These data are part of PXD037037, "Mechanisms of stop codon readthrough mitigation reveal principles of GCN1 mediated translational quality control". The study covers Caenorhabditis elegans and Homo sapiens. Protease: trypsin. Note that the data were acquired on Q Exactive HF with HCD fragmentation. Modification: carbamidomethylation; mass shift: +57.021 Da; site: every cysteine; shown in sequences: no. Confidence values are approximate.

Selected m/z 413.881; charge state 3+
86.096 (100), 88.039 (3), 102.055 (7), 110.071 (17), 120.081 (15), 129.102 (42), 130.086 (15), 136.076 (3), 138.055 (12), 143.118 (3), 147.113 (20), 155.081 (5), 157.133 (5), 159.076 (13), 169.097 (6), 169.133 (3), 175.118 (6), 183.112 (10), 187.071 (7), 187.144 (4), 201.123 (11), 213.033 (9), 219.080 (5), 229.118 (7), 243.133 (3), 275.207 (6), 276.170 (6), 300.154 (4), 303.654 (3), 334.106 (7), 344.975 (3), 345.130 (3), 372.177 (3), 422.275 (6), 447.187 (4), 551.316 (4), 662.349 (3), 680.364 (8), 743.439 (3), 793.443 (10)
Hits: {"LDAM[Oxidation]LEEFKK": "99%"}
Elemental formula: C55H90N12O18S
Cleavages seen: 8 of 9
Peak labels:
86.096 100 L/I immonium
88.039 3 D immonium
102.055 7 E immonium
110.071 17 none
120.081 15 F immonium
129.102 42 y1-H2O+
130.086 15 y1-NH3+
136.076 3 none
138.055 12 none
143.118 3 none
147.113 20 y1+
155.081 5 none
157.133 5 none
159.076 13 internal DA-CO
169.097 6 none
169.133 3 none
175.118 6 none
183.112 10 none
187.071 7 internal DA
187.144 4 none
201.123 11 a2+
213.033 9 none
219.080 5 internal AM[Oxidation]
229.118 7 b2+
243.133 3 internal LE
275.207 6 y2+
276.170 6 internal FK
300.154 4 b3+
303.654 3 none
334.106 7 internal DAM[Oxidation]
344.975 3 none
345.130 3 none
372.177 3 internal LEE
422.275 6 y3+
447.187 4 b4+
551.316 4 y4+
662.349 3 y5-H2O+
680.364 8 y5+
743.439 3 none
793.443 10 y6+